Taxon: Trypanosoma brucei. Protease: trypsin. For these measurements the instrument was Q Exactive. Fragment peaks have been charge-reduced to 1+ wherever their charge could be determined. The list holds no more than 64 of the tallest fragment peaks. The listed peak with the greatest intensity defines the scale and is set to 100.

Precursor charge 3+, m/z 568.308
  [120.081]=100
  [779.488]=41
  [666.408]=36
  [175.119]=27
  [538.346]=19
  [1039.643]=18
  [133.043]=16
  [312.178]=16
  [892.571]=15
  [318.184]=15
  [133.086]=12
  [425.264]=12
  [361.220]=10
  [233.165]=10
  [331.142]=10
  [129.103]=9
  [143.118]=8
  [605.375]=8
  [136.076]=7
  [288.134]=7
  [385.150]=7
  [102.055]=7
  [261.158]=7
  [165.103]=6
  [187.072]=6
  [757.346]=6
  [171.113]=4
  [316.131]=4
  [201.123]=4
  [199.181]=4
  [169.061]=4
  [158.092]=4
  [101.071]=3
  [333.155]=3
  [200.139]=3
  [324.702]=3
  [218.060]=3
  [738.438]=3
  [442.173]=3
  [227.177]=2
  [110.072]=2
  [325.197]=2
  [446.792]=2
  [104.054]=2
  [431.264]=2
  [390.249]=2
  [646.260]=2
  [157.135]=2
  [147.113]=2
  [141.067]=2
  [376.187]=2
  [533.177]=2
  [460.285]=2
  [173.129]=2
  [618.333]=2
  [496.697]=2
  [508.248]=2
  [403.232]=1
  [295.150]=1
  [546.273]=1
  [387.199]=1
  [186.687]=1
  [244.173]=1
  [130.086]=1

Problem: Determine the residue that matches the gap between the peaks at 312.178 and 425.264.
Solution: The difference is 113.086, which corresponds to leucine or isoleucine (L/I), residue mass 113.084.

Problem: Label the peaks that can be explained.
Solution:
120.081 → imm(F)
779.488 → y(6)
666.408 → y(5)
175.119 → y(1)
538.346 → y(4)
1039.643 → y(8)
133.043 → imm(C(cam))
312.178 → y(2)
892.571 → y(7)
318.184 → int(GLF)
425.264 → y(3)
233.165 → int(LF-CO)
331.142 → int(C[Carbamidomethyl]GL)
143.118 → int(GL-CO)
605.375 → y(10) 2+
102.055 → a(1)
261.158 → int(LF)
187.072 → b(2)
171.113 → int(GL)
316.131 → b(3)-H2O
199.181 → int(LL-CO)
169.061 → b(2)-H2O
158.092 → y(1)-NH3
101.071 → imm(Q)
218.060 → int(C[Carbamidomethyl]G)
227.177 → int(LL)
110.072 → imm(H)
325.197 → y(5)-NH3 2+
446.792 → y(7) 2+
431.264 → int(GLFL)
390.249 → y(6) 2+
646.260 → b(6)-H2O
533.177 → b(5)-H2O
295.150 → y(2)-NH3

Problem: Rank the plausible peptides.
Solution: EGFC[Carbamidomethyl]GLFLLQLLHR
Assignment confidence: almost certain, 99%

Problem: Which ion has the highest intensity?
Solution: For m/z 120.081, the assignment is imm(F): the immonium ion of phenylalanine.

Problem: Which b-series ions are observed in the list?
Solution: b2.